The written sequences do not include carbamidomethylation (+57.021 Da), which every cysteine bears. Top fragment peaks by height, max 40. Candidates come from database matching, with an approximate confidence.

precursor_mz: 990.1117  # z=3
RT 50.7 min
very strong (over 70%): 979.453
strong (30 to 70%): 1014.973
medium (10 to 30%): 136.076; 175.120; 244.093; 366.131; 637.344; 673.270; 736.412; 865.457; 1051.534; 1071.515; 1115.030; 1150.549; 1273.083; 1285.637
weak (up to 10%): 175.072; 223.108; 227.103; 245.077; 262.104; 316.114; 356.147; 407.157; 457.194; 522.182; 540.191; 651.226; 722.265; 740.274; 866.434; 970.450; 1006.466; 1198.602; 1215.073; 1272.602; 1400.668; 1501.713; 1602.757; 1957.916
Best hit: SSSYDEASLAPEETTDSFWEVGNYKR (confidence 0.99)
Modifications: none | Precursor error: +2.9 ppm | Intensity explained: 92% | Protein match: Protein kinase C and casein kinase substrate in neurons protein 1 (PACSIN1, Q9BY11) | Protein's organism: Homo sapiens | Order not fixed by the main ion series: Y4-D5, P11-E13, G22-K25
Interpreted peaks: 175.120 = y1, 637.344 = y5, 736.412 = y6, 865.457 = y7, 1051.534 = y8, 1198.602 = y9, 1285.637 = y10, 1400.668 = y11, 1501.713 = y12, 1602.757 = y13, 1957.916 = y16, 979.453 = y16^2, 1014.973 = y17^2, 1071.515 = y18^2, 1115.030 = y19^2, 1150.549 = y20^2, 1215.073 = y21^2, 175.072 = b2, 262.104 = b3, 540.191 = b5, 740.274 = b7, 970.450 = y16-18^2, 1006.466 = y17-17^2, 244.093 = b3-18, 407.157 = b4-18, 522.182 = b5-18, 651.226 = b6-18, 722.265 = b7-18, 227.103 = internal PE, 245.077 = internal DE, 316.114 = internal DEA, 356.147 = internal PEE, 366.131 = internal SYD, 457.194 = internal PEET, 673.270 = internal PEETTD, 136.076 = imm(Y)

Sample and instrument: Origin (species): Homo sapiens. Digestion protease: trypsin. MS2 fragmentation method: HCD.